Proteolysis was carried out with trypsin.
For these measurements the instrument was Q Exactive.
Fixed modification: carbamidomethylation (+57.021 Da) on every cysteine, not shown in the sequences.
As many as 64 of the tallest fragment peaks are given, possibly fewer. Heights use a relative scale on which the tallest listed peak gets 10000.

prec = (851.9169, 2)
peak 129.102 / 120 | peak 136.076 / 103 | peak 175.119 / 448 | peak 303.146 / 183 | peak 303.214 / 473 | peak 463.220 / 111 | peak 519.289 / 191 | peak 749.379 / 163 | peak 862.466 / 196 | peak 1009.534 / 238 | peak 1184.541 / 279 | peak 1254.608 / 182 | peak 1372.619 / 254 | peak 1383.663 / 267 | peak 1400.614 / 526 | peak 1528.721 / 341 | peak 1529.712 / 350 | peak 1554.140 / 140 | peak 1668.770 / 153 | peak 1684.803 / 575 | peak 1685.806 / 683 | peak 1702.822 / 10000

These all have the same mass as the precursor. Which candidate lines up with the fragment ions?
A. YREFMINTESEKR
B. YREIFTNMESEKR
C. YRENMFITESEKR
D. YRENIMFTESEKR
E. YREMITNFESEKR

Which one? C, YRENMFITESEKR. Tally of matched b and y ions: 9 for A, 8 for B, 11 for C, 9 for D and 8 for E.

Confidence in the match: 99%
Marked peaks:
- 175.12: y1
- 303.21: y2
- 519.29: y4
- 749.38: y6
- 862.47: y7
- 1009.53: y8
- 1254.61: y10
- 1383.66: y11
- 1184.54: b9
- 1400.61: b11
- 1528.72: b12
- 303.15: b2-NH3
- 1372.62: a11
- 1702.82: precursor
- 136.08: Y immonium
- 1529.71: b12 isotope